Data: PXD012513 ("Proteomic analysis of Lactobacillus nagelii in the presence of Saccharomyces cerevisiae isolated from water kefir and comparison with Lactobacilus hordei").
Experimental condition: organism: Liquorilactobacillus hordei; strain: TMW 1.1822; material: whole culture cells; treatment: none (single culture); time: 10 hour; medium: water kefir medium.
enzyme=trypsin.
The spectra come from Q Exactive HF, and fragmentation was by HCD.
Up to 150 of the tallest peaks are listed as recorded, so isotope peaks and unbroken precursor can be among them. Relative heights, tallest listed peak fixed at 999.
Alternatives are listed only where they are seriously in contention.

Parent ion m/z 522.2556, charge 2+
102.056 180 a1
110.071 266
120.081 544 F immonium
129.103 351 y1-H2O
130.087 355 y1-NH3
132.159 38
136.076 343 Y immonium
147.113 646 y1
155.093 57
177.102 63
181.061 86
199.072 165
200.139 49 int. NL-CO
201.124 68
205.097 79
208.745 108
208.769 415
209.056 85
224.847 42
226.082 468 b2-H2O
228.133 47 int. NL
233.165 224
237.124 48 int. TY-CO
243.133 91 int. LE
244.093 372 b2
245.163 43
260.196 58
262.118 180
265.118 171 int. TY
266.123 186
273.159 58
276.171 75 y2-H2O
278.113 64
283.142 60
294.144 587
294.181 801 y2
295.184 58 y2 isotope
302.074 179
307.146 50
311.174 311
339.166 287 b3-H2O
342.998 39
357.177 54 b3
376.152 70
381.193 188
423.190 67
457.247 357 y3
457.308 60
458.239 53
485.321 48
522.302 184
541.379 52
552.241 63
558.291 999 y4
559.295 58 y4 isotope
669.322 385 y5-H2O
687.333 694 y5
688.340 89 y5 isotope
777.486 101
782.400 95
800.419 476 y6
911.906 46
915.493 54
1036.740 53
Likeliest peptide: ENLETYFK
Assignment confidence: 99%
Modified residues: none; Chemical formula: C48H70N10O16; Theoretical neutral mass: 1042.4971 Da; Source protein: Cyclopropane-fatty-acyl-phospholipid synthase (BSQ49_10060, A0A3Q8CKS4); Position in protein: 246-253